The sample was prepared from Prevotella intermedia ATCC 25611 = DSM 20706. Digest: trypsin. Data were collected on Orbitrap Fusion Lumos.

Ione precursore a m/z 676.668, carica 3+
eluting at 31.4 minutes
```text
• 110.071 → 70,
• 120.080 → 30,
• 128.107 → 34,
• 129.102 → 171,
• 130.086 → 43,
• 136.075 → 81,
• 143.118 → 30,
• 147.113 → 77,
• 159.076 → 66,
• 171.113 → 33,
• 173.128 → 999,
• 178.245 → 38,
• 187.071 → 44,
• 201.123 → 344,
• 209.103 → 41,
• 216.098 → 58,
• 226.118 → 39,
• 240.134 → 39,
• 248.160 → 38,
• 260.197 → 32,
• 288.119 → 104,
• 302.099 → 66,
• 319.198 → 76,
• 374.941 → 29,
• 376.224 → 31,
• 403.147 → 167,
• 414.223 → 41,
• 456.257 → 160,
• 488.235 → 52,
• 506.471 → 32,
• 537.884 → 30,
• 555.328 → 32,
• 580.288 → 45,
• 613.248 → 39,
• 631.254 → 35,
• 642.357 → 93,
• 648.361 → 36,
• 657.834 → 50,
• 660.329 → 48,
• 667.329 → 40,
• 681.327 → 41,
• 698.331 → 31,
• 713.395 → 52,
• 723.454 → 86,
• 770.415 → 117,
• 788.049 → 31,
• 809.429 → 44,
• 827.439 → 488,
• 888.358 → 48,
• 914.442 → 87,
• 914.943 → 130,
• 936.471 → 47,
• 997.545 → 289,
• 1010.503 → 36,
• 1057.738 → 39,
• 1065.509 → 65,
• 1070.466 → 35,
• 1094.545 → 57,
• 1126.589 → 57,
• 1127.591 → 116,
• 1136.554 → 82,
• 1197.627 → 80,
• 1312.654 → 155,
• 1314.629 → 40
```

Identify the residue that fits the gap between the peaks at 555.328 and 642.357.
The match is serine (S): gap 87.029, residue mass 87.032.

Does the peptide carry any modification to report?
Modifications to report: none.

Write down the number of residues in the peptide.
It has 21 residues.

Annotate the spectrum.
{"a2": 173.128, "y9": 827.439, "b2": 201.123, "y11": 997.545, "y1-H2O": 129.102, "internal TGED": 403.147, "y4": 456.257, "y14": 1312.654, "y19++ 13C": 914.943, "y8": 770.415, "internal TGE": 288.119, "y6": 642.357, "y19++": 914.442, "y13": 1197.627, "y1": 147.113, "y3": 319.198, "immonium H": 110.071, "internal TG": 159.076, "internal GED": 302.099, "internal GAS": 216.098, "y12": 1126.589, "y7": 713.395, "b5": 488.235, "y9-H2O": 809.429, "internal GE": 187.071, "y1-NH3": 130.086, "y9++": 414.223, "internal HA": 209.103, "y2": 248.160, "b11-H2O": 1070.466, "internal GL": 171.113, "y5": 555.328, "b7-H2O": 698.331, "internal GL-CO": 143.118}

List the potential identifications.
- TVTGEDIDAEGLGGASVHATK, confident

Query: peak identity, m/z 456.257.
The peak at m/z 456.257 is assigned to y4, which represents the last 4 residues (HATK), charge 1+.

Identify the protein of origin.
Propionyl-CoA carboxylase beta chain (CTM62_01615, A0A2D3L4R1), residues 203 to 223 (other genes whose proteins hold it: 6).

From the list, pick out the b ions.
b2 and b5.